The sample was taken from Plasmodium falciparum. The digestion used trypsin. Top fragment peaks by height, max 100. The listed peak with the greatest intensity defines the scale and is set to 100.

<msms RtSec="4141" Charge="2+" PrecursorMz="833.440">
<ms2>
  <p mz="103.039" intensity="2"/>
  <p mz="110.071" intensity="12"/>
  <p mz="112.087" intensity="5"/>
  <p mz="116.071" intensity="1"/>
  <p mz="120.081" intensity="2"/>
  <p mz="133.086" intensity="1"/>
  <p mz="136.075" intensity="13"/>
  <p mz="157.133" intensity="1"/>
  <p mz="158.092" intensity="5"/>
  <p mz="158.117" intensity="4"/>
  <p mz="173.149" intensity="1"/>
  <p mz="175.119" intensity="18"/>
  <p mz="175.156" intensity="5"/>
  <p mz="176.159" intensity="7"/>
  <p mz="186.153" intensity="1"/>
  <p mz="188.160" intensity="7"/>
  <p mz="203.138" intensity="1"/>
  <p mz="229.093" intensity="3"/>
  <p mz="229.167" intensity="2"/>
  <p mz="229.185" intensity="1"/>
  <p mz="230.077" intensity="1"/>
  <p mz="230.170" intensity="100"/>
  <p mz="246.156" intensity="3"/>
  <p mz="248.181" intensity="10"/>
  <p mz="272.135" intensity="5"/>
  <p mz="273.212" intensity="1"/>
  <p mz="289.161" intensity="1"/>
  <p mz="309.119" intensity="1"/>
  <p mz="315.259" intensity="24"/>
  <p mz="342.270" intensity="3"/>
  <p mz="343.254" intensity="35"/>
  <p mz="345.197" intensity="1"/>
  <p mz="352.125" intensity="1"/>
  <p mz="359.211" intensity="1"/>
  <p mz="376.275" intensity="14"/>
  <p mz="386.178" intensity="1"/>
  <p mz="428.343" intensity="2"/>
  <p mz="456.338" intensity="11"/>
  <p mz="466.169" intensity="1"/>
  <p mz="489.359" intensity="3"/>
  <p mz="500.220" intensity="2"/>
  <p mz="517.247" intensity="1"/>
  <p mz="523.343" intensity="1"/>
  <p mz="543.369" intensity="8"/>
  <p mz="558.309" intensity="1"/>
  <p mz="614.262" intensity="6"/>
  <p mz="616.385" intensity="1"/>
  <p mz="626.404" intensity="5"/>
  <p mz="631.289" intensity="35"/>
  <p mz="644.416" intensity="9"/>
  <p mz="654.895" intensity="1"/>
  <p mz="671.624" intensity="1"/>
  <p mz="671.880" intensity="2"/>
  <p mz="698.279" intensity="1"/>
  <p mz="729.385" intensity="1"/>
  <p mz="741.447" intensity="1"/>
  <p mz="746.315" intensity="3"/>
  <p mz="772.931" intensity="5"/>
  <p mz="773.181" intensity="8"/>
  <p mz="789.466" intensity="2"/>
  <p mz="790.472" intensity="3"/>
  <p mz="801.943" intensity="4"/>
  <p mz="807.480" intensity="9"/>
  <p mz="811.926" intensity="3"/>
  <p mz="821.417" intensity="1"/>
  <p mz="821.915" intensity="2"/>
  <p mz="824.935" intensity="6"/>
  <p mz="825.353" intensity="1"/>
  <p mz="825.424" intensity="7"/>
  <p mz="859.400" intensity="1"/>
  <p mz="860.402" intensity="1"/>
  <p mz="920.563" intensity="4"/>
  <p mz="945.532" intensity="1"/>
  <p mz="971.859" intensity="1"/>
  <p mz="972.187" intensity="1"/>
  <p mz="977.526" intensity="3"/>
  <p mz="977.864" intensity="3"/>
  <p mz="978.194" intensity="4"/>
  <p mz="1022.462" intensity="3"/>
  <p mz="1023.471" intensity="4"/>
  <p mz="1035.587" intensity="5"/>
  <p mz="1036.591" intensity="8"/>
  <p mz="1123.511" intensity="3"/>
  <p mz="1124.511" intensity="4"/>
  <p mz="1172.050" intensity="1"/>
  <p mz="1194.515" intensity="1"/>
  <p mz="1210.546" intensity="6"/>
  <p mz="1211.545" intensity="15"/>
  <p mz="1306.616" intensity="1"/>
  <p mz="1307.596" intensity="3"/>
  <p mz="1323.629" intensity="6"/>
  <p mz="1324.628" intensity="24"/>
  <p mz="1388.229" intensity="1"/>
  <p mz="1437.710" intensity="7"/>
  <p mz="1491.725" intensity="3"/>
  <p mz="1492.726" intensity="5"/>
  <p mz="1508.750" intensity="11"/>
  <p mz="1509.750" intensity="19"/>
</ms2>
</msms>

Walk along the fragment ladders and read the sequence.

The 2+ precursor ion, m/z 833.440, has neutral mass 1664.865 Da.

y ladder, starting at 19.018 for water plus a proton, read from the C-terminus:
y1 175.119: +156.101 = R
y2 289.161: +114.042 = N
y4 517.247: +228.086 = maybe M + P, or N + N; order not shown
y5 631.289: +114.042 = N
y6 746.315: +115.026 = D
y7 859.400: +113.085 = L/I
y8 1022.462: +163.062 = Y
y9 1123.511: +101.049 = T
y10 1210.546: +87.035 = S
y11 1323.629: +113.083 = L/I
The gap from the last y ion to the whole peptide (MH+) is 342.24, which corresponds to L/I with the terminal +229.16

b ions, from the N-terminus, starting at a proton (1.007):
b1 343.254: +342.247 = L/I with the terminal +229.16
b2 456.338: +113.084 = L/I
b3 543.369: +87.031 = S
b4 644.416: +101.047 = T
b5 807.480: +163.064 = Y
b6 920.563: +113.083 = L/I
b7 1035.587: +115.024 = D

These steps get as far as (+229.16)-LLSTYLDN(228.086 Da)NR, leaving the gaps open. Read L as L or I.

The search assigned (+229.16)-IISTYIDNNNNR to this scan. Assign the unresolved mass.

228.086 = NN (calculated 228.086)
Whole peptide: calculated 1664.868 Da, measured 1664.865.

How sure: 99%
Peak annotations:
mz,ion
112.087,Imm-R-NH3
136.075,Imm-Y
158.092,y1-NH3
175.119,y1
230.170,tag ion
272.135,y2-NH3
289.161,y2
315.259,a1
343.254,b1
386.178,y3-NH3
428.343,a2
456.338,b2
500.220,y4-NH3
517.247,y4
543.369,b3
614.262,y5-NH3
626.404,b4-H2O
631.289,y5
644.416,b4
746.315,y6
789.466,b5-H2O
807.480,b5
859.400,y7
920.563,b6
1022.462,y8
1023.471,y8 isotope
1035.587,b7
1123.511,y9
1124.511,y9 isotope
1210.546,y10
1323.629,y11